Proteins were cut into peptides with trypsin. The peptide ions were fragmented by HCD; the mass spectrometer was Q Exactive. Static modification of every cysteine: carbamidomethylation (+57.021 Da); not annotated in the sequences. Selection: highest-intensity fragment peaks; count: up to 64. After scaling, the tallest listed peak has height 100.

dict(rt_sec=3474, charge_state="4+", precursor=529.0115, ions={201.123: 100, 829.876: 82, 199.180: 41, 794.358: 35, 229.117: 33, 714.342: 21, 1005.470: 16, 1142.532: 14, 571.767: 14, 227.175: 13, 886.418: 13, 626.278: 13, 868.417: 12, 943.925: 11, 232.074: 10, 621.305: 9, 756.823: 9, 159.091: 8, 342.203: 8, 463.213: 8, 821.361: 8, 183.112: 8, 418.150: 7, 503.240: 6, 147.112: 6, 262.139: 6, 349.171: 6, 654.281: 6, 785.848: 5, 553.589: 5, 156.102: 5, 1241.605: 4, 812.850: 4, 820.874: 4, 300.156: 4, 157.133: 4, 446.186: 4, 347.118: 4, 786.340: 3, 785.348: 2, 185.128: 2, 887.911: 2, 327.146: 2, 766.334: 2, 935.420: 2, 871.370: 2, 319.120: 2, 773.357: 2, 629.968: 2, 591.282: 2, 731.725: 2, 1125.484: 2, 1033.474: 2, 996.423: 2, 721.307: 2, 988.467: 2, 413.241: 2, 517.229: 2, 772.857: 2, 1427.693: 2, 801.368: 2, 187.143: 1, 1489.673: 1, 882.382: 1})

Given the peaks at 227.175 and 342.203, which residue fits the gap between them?
Gap of 115.028 observed, consistent with residue mass 115.027 for aspartate (D).

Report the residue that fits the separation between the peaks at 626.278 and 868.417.
The spacing comes out at 242.139. That corresponds to lysine (K) with a diglycine remnant of ubiquitin, residue mass 242.138.

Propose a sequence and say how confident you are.
ILDIACWVHHK[GG]YNSDK
Conf.: 99%
Also possible: none

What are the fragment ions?
147.11,y1
262.14,y2
349.17,y3
463.21,y4
626.28,y5
868.42,y6
1005.47,y7
503.24,y7^2+
1142.53,y8
571.77,y8^2+
1241.61,y9
621.31,y9^2+
714.34,y10^2+
794.36,y11^2+
829.88,y12^2+
553.59,y12^3+
886.42,y13^2+
591.28,y13^3+
943.93,y14^2+
227.18,b2
342.20,b3
446.19,y4-17
785.35,y11-18^2+
785.85,y11-17^2+
820.87,y12-18^2+
821.36,y12-17^2+
935.42,y14-17^2+
199.18,a2
157.13,int. IA-28
185.13,int. IA
201.12,int. LD-28
229.12,int. LD
232.07,int. AC
300.16,int. DIA
319.12,int. CW-28
347.12,int. CW
413.24,int. LDIA
159.09,Imm-W

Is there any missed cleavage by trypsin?
None were missed.

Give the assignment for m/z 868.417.
The peak at m/z 868.417 is y6: the last 6 residues (KYNSDK), charge 1+.

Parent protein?
Cathepsin D (Ctsd, P18242), residues 112 to 127.